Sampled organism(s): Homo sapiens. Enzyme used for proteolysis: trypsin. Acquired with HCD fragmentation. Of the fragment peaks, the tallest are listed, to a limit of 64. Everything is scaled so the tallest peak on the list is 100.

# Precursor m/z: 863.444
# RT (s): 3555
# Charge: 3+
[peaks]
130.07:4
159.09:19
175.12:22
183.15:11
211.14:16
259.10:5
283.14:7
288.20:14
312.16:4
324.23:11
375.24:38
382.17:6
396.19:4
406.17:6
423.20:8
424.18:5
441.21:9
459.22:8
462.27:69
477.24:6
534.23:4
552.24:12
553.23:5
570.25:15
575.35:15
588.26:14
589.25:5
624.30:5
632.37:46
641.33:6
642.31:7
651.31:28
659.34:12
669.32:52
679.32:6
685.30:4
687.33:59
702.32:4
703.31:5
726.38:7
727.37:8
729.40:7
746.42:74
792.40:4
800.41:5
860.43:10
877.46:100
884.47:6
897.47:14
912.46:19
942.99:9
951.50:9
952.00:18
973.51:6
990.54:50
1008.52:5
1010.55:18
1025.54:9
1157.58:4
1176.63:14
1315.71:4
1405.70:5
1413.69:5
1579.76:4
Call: GGGSSLEVPIISSGGNWLMNGLSSLR
Est. probability: 0.99
Modifications: none
Theoretical neutral mass: 2587.3064 Da
Intensity explained: 76%
Bonds covered: 16 of 25
Protein: Rho GTPase-activating protein 22 (ARHGAP22, Q7Z5H3)
Taxon: Homo sapiens
Observed mass: 2587.310 Da
What each peak is:
159.09	imm W
175.12	y1
183.15	int PI-CO
211.14	int PI
259.10	b4
288.20	y2
324.23	int PII
375.24	y3
441.21	b6-H2O
459.22	b6
462.27	y4
570.25	b7-H2O
575.35	y5
588.26	b7
632.37	y6
659.34	a8
669.32	b8-H2O
687.33	b8
746.42	y7
860.43	y8-NH3
877.46	y8
897.47	b10
942.99	y18-NH3²⁺
951.50	y18²⁺
952.00	y18²⁺ 13C
973.51	y9-NH3
990.54	y9
1010.55	b11
1176.63	y10